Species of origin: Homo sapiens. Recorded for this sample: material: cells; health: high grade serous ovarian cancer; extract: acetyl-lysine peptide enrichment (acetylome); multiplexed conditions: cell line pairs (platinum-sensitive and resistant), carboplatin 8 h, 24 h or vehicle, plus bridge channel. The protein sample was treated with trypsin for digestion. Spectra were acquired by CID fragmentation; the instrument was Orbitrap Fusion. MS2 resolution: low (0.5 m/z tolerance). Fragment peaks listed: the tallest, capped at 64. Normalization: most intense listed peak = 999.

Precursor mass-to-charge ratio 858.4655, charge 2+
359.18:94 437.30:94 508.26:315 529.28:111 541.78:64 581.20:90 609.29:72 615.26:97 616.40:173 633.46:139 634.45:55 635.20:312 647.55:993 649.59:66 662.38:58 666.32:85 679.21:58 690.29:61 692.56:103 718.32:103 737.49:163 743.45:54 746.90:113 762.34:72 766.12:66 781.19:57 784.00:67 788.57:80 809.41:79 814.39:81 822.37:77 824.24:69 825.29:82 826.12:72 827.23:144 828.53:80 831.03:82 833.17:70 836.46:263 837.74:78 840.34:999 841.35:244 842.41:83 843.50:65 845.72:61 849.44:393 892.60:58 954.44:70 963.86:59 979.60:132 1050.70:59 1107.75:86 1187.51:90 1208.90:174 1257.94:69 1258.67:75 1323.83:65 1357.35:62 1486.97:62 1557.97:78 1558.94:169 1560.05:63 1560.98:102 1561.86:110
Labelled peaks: 508.26 [b2], 609.29 [b3], 616.40 [y3-NH3], 633.46 [y3], 634.45 [y3 iso1], 666.32 [b4], 737.49 [b5], 849.44 [p-H2O(2+)], 892.60 [y6], 979.60 [y7], 1050.70 [y8], 1107.75 [y9], 1208.90 [y10], 1323.83 [y11]
Matches:
#1 (tmt)-YDTGASTTGSK(ac)K(tmt): 99%
Formula: C68[13C]8H124N16[15N]2O26
Theoretical neutral mass: 1714.9143 Da
Explained intensity: 23%
Bond coverage: 7 of 11
From protein: Nuclear receptor corepressor 2 (NCOR2, Q9Y618)
Order not shown by the fragments: T7-G9, S10-K12